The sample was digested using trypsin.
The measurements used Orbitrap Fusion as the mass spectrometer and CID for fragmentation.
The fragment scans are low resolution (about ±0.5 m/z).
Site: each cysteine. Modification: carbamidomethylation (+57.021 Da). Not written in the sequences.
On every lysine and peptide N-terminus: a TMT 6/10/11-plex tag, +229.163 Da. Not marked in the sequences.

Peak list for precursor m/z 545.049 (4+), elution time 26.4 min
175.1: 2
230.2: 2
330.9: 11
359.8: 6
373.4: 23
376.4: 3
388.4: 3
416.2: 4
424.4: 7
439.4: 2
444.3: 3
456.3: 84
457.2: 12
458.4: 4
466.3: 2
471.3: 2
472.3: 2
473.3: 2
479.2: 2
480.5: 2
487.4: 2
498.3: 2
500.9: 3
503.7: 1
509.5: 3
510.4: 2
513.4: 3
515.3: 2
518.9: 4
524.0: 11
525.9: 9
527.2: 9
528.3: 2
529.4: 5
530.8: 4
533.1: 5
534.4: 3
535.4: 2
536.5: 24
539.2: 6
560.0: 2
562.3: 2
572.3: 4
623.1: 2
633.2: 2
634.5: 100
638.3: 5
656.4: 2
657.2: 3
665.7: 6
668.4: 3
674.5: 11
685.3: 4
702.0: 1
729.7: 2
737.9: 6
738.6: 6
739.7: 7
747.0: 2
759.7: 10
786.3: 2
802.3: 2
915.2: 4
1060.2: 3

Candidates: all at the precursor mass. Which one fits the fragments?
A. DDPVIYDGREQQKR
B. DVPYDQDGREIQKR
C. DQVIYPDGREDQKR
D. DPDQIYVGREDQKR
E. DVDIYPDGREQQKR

C, peptide DQVIYPDGREDQKR.

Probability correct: 98%
Peak identities: 330.9 [y3++ +QKR] | 388.4 [y4++ +D] | 373.4 [y7+++ +GRE] | 665.7 [y9++ +PD] | 747.0 [y10++ +Y] | 572.3 [b3 +DQV] | 685.3 [b4 +I] | 759.7 [b11++] | 456.3 [b2-NH3] | 457.2 [b2-NH3 iso1]